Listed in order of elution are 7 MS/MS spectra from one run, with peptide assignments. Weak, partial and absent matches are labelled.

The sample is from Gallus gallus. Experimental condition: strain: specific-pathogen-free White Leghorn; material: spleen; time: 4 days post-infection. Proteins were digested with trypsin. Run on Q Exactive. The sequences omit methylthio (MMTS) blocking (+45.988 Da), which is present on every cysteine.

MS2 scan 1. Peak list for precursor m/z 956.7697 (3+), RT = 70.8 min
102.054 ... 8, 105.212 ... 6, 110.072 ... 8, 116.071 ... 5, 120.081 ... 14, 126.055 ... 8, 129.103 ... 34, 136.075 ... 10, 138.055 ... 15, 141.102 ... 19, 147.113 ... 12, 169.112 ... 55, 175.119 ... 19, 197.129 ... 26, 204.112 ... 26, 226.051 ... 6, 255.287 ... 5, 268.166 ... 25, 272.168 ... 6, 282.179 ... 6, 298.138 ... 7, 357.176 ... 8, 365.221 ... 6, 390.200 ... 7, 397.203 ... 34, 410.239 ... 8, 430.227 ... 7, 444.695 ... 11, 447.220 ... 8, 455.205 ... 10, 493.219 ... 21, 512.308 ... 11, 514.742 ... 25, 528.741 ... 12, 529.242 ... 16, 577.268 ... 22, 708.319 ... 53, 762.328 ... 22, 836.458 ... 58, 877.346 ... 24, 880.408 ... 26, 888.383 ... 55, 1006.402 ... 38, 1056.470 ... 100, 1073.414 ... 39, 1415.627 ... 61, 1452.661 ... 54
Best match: FPDREENPAPVAEPALQEN[+0.9840]GEEGGEGK picked at isotope +1 90%
PTMs: deamidation on N19; Elemental formula: C121H183N33O48; Monoisotopic mass: 2866.2893 Da; Bond coverage: 11 of 26
Explained peaks: 102.054 [imm(E)], 120.081 [imm(F)], 129.103 [y1-H2O], 147.113 [y1], 197.129 [internal PV], 268.166 [internal APV], 282.179 [internal PAL], 298.138 [internal AEP], 365.221 [internal PAPV], 390.200 [y4], 410.239 [internal PALQ], 444.695 [b7^2+], 447.220 [y5], 493.219 [b8^2+], 528.741 [b9^2+], 529.242 [b9^2+ isotope], 577.268 [b10^2+], 708.319 [y14^2+], 762.328 [y8], 877.346 [y9], 888.383 [b7], 1006.402 [y10], 1056.470 [b9], 1415.627 [y14], 1452.661 [b13]

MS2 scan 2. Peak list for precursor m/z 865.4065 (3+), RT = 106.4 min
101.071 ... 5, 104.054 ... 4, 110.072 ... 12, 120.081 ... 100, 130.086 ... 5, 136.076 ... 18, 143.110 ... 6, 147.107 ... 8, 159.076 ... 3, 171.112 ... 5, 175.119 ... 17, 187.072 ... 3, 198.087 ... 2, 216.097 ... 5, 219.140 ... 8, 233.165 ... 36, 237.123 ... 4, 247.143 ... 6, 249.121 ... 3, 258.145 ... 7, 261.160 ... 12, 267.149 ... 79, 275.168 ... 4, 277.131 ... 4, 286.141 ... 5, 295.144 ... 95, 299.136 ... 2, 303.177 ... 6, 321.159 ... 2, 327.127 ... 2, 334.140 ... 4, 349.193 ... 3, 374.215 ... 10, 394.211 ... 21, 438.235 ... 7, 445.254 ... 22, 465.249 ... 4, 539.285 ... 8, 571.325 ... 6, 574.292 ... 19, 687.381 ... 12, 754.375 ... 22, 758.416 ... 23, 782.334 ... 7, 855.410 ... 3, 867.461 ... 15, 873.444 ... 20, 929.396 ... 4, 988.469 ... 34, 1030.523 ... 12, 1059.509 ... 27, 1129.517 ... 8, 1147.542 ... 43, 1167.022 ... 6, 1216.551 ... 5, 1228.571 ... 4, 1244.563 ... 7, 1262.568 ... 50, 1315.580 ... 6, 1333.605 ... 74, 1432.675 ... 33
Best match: LFEGESEHLSSMNTYLSQTYQK picked at isotope +2 70% / LFEGESEHLSSMN[+0.9840]TYLSQTYQK picked at isotope +1 20%
Explained peaks under the best match: 101.071 [imm(Q)], 104.054 [imm(M)], 110.072 [imm(H)], 120.081 [imm(F)], 130.086 [y1-NH3], 136.076 [imm(Y)], 233.165 [a2], 258.145 [y2-NH3], 261.160 [b2], 275.168 [y2], 334.140 [internal FEG], 438.235 [y3], 539.285 [y4], 754.375 [y6], 867.461 [y7], 929.396 [b8], 1030.523 [y8], 1129.517 [b10], 1216.551 [b11], 1228.571 [y10-NH3]

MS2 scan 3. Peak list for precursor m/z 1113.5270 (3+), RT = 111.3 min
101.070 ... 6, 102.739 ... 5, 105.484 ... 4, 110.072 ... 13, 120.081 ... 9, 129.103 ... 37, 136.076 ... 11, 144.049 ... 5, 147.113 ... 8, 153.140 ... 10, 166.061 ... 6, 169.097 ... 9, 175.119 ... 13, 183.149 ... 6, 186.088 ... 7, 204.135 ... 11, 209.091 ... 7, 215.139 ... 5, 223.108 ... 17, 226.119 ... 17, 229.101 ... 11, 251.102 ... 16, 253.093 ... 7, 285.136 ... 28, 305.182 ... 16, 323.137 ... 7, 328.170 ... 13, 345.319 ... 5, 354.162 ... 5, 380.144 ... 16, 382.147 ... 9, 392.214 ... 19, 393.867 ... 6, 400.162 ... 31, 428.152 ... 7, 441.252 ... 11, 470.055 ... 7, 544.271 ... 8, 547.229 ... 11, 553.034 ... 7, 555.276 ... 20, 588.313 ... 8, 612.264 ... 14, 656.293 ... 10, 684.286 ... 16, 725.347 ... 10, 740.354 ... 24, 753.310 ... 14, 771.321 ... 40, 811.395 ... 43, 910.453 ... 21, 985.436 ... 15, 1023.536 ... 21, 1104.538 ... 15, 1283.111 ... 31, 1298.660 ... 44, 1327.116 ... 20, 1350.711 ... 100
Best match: FHDFHSPALEDADFDNKPMVLVAGQYSTGK picked at isotope +2 95%
PTMs: none; Elemental formula: C150H218N38O47S; Monoisotopic mass: 3335.5557 Da; Bond coverage: 15 of 29
Explained peaks: 101.070 [imm(Q)], 110.072 [imm(H)], 120.081 [imm(F)], 129.103 [y1-H2O], 136.076 [imm(Y)], 147.113 [y1], 169.097 [internal PA], 186.088 [internal GQ], 204.135 [y2], 223.108 [internal YS-CO], 229.101 [internal PM], 251.102 [internal YS], 253.093 [internal HD], 285.136 [b2], 305.182 [y3], 328.170 [internal PMV], 382.147 [b3-H2O], 392.214 [y4], 400.162 [b3], 441.252 [internal PMVL], 547.229 [b4], 555.276 [y5], 656.293 [a5], 684.286 [b5], 740.354 [y7], 753.310 [b6-H2O], 771.321 [b6], 811.395 [y8], 910.453 [y9], 985.436 [b17-NH3^2+], 1023.536 [y10], 1350.711 [y13]

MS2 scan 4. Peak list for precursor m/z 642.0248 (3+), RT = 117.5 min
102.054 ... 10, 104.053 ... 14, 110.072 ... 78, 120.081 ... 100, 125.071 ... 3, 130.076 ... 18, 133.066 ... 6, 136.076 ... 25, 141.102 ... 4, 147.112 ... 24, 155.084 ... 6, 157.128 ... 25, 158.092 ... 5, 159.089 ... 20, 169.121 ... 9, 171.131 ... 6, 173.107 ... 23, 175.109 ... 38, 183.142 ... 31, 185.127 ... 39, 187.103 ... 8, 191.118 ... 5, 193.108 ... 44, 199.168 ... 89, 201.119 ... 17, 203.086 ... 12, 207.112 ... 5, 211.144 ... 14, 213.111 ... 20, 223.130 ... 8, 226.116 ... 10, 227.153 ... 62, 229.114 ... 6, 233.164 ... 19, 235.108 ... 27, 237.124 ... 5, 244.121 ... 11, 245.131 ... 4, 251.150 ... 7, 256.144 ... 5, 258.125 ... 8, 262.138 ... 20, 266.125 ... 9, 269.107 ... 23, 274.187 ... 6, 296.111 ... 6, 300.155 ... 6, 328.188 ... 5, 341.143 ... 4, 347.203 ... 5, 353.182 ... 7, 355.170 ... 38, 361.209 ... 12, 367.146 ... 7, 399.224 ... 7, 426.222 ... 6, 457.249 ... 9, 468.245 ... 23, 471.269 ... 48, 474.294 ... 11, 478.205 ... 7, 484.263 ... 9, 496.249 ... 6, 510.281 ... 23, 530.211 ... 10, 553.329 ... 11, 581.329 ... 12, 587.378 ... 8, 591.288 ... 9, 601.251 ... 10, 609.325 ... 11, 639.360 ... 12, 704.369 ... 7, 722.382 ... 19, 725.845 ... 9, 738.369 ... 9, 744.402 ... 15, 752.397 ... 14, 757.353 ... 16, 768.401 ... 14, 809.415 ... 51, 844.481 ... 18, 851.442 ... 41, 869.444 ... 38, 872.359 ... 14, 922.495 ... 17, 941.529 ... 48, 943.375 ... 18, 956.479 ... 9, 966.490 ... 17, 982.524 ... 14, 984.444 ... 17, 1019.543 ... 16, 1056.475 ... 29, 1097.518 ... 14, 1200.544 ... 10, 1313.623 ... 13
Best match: FLLHQETLPEQLLVDK picked at isotope +1 99%
PTMs: none; Elemental formula: C89H143N21O26; Monoisotopic mass: 1922.0513 Da; Bond coverage: 10 of 15
Explained peaks: 102.054 [imm(E)], 110.072 [imm(H)], 120.081 [imm(F)], 147.112 [y1], 233.164 [a2], 262.138 [y2], 328.188 [internal LVD], 361.209 [y3], 426.222 [b7-H2O^2+], 468.245 [internal LPEQ], 471.269 [y8^2+], 474.294 [y4], 581.329 [internal PEQLL], 587.378 [y5], 639.360 [b5], 768.401 [b6], 844.481 [y7], 851.442 [b7-H2O], 869.444 [b7], 941.529 [y8], 982.524 [b8]

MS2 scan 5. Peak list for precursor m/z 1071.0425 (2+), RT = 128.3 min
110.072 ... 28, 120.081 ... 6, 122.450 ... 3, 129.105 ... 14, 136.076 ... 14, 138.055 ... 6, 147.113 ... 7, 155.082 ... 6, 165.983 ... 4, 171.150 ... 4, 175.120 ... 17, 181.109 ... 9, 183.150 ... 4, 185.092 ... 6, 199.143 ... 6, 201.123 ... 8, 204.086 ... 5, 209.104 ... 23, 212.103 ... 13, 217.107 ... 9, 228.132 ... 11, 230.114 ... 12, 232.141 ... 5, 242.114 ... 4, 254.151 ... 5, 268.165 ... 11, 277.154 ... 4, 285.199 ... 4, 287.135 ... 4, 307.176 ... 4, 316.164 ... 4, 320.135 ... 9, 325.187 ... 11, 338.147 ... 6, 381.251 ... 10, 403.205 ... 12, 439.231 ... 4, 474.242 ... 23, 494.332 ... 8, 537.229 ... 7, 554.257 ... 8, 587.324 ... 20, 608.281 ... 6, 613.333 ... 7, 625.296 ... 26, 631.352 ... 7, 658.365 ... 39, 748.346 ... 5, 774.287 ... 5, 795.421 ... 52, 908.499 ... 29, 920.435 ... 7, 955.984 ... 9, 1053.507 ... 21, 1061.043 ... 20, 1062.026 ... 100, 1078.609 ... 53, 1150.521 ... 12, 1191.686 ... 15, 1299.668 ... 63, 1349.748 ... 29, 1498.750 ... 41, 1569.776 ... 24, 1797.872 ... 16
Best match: QTINNACGTIGLIHAIANNR picked at isotope +1 99%
PTMs: only the fixed ones; Elemental formula: C88H150N30O28S2; Monoisotopic mass: 2139.0677 Da; Bond coverage: 14 of 19
Explained peaks: 110.072 [imm(H)], 175.120 [y1], 181.109 [internal HA-CO], 209.104 [internal HA], 212.103 [b2-H2O], 228.132 [internal IN], 230.114 [b2], 325.187 [b3-H2O], 403.205 [y3], 439.231 [b4-H2O], 474.242 [y4], 554.257 [b5-NH3], 587.324 [y5], 625.296 [b6-NH3], 658.365 [y6], 774.287 [b7-NH3], 795.421 [y7], 908.499 [y8], 955.984 [y18^2+], 1062.026 [p-NH3^2+], 1078.609 [y10], 1191.686 [y11], 1349.748 [y13], 1498.750 [y14], 1569.776 [y15], 1797.872 [y17]

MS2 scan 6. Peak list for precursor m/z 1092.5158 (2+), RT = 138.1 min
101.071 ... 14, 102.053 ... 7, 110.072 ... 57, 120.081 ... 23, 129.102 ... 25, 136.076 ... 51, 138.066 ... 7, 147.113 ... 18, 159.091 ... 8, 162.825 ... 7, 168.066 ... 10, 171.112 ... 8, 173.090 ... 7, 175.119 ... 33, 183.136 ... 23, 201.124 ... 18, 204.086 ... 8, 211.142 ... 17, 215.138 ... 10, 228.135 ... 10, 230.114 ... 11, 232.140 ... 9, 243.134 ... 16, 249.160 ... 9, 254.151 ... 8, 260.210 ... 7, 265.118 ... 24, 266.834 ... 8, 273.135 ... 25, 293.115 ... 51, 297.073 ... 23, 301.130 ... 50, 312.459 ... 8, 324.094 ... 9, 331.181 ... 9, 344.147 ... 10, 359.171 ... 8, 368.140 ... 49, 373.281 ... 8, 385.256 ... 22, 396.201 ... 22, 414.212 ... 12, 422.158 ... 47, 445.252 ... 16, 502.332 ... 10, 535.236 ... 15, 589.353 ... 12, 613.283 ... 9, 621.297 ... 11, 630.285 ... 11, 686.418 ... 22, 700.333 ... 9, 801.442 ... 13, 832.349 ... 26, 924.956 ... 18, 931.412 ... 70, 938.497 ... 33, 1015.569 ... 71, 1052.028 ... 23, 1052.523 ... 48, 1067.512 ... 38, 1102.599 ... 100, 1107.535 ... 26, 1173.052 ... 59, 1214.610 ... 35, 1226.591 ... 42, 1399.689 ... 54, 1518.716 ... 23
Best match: YEELEDDSVSPTDLSELLK picked at isotope +2 99%
PTMs: none; Elemental formula: C94H148N20O39; Monoisotopic mass: 2181.0213 Da; Bond coverage: 9 of 18
Explained peaks: 129.102 [y1-H2O], 136.076 [imm(Y)], 147.113 [y1], 265.118 [a2], 293.115 [b2], 373.281 [y3], 422.158 [b3], 502.332 [y4], 535.236 [b4], 589.353 [y5], 1015.569 [y9], 1102.599 [y10]

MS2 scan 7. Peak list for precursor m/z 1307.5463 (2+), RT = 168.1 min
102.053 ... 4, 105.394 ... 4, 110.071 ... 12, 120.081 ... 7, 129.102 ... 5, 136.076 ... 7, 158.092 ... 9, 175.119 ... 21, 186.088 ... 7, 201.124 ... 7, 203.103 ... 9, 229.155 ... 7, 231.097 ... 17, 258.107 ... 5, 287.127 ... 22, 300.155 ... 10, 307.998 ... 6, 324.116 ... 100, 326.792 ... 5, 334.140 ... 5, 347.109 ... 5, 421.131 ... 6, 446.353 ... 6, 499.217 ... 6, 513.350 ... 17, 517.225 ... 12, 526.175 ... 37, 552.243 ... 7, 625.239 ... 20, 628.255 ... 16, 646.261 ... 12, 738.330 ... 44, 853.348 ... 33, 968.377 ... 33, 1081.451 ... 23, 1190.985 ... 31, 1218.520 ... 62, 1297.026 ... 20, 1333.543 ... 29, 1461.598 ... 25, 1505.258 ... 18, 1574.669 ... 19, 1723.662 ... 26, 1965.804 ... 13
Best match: TETGQELECLQDHLDDLVSDCR picked at isotope +3 99%
PTMs: only the fixed ones; Elemental formula: C103H167N29O42S4; Monoisotopic mass: 2610.0706 Da; Bond coverage: 16 of 21
Explained peaks: 102.053 [imm(E)], 110.071 [imm(H)], 158.092 [y1-NH3], 175.119 [y1], 186.088 [internal GQ], 203.103 [a2], 231.097 [b2], 258.107 [internal QE], 324.116 [y2], 421.131 [y3-H2O], 499.217 [b5-H2O], 517.225 [b5], 526.175 [y4], 625.239 [y5], 628.255 [b6-H2O], 646.261 [b6], 738.330 [y6], 853.348 [y7], 968.377 [y8], 1081.451 [y9], 1190.985 [y20^2+], 1218.520 [y10], 1297.026 [p-H2O^2+], 1333.543 [y11], 1461.598 [y12], 1574.669 [y13], 1723.662 [y14], 1965.804 [y16]